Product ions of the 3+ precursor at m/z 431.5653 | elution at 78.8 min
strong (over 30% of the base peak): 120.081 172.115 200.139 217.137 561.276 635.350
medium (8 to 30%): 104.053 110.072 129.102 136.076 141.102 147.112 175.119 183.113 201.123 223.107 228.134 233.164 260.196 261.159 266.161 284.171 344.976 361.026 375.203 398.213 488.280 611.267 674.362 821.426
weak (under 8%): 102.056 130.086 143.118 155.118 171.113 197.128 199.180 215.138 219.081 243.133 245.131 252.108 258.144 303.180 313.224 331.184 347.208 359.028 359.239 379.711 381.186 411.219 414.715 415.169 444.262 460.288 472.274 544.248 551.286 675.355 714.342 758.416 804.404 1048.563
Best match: MIGGLFIYNHK (99%)
Modified residues: none | Molecular formula: C61H93N15O14S | Theoretical neutral mass: 1291.6747 Da | Matched intensity: 58% | Protein match: AP-2 complex subunit mu (AP2M1, Q96CW1) | Residues: 1-11 | Taxon: Homo sapiens | Measured neutral mass: 1291.674 Da | Order not fixed by the main ion series: M1-I2, G4-L5
Ion assignments:
120.081 → immonium F
217.137 → a2+
561.276 → y4+
228.134 → int IGG
136.076 → immonium Y
104.053 → immonium M
674.362 → y5+
233.164 → int LF-CO
110.072 → immonium H
284.171 → y2+
129.102 → y1-H2O+
821.426 → y6+
266.161 → y2-H2O+
398.213 → y3+
147.112 → y1+
375.203 → int GGLF
261.159 → int LF
130.086 → y1-NH3+
544.248 → y4-NH3+
411.219 → y6++
171.113 → int IG
245.131 → b2+
1048.563 → y9+
252.108 → int NH
143.118 → int IG-CO
381.186 → y3-NH3+
804.404 → y6-NH3+
331.184 → y8+++
415.169 → int YNH

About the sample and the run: Sample origin: Homo sapiens. Sample conditions: material: tumor tissue; clinical group: papillary craniopharyngioma. Protease used: trypsin. Mass spectrometer Q Exactive Plus, fragmentation HCD.